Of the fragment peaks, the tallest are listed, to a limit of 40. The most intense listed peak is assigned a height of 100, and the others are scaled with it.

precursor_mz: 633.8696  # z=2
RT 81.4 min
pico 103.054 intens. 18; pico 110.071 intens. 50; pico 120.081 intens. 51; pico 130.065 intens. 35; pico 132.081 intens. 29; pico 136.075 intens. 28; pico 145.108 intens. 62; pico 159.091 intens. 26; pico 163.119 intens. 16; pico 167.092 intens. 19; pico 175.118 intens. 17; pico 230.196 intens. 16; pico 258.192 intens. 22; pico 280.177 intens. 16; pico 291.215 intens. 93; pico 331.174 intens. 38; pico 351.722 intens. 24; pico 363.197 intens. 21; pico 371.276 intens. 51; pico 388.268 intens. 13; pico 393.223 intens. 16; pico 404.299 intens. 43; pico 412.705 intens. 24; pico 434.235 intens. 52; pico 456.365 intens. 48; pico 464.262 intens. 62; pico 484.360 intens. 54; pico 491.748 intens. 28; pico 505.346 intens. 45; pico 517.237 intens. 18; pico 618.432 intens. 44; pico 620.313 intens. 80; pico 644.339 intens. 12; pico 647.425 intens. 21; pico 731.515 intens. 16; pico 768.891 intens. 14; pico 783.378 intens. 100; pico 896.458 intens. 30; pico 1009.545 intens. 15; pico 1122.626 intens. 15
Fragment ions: 175.12 [y1] | 363.20 [y3] | 434.24 [y4] | 620.31 [y5] | 783.38 [y6] | 896.46 [y7] | 1009.55 [y8] | 258.19 [b1] | 371.28 [b2] | 484.36 [b3] | 647.43 [b4] | 230.20 [a1] | 456.37 [a3] | 136.08 [imm. Y] | 159.09 [imm. W] | 145.11 [intact tag]
Top hit: (itraq4)-LLIYWASTR, 99%
Elemental formula: C58[13C]3H95N14[15N]O14 | Theoretical neutral mass: 1265.7254 Da | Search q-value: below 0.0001 | Protein match: Immunoglobulin kappa variable 4-1 (IGKV4-1, P06312) | Protein's organism: Homo sapiens | Measured neutral mass: 1265.725 Da | Stretches of unproven order: S7-T8

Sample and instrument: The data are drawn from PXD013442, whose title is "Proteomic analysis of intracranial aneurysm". Material from Homo sapiens was analysed. Sample conditions: material: brain vessel tissue; groups in itraq mix: control and three intracranial aneurysm subgroups (pooled). The protease used was trypsin. MS2 spectra: HCD, acquired on LTQ Orbitrap.